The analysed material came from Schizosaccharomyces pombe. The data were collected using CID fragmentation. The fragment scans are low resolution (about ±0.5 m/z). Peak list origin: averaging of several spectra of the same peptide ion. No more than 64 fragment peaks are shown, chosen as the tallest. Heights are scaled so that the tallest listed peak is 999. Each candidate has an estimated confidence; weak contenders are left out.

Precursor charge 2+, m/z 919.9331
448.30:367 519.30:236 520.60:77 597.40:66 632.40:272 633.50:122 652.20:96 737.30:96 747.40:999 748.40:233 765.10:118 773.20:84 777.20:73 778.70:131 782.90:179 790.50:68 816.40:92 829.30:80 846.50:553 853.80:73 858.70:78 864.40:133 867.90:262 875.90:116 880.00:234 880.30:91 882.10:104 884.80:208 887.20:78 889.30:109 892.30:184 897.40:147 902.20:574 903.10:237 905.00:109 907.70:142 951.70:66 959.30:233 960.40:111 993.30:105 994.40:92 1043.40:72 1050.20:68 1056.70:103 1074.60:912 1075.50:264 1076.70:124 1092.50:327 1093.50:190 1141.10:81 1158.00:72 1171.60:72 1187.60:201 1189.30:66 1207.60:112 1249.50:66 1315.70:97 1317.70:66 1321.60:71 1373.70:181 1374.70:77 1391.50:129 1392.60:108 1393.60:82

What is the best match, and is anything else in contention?
1. FESC[Carbamidomethyl]QIDLVDLAGSER	99%

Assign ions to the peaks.
mz,ion
448.30,y4
519.30,y5
632.40,y6
747.40,y7
846.50,y8
1074.60,y10
1187.60,y11
1315.70,y12
652.20,b5
880.30,b7
1092.50,b9
1207.60,b10
1373.70,b12-H2O
737.30,a6
633.50,y6 iso1
1093.50,b9 iso1

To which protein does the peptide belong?
Kinesin-like motor protein 9 (klp9, Q1MTQ7), residues 284 to 299.

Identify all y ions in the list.
y4, y5, y6, y7, y8, y10, y11 and y12.

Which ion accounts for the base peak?
m/z 747.40: y7, the last 7 residues (DLAGSER), charge 1+.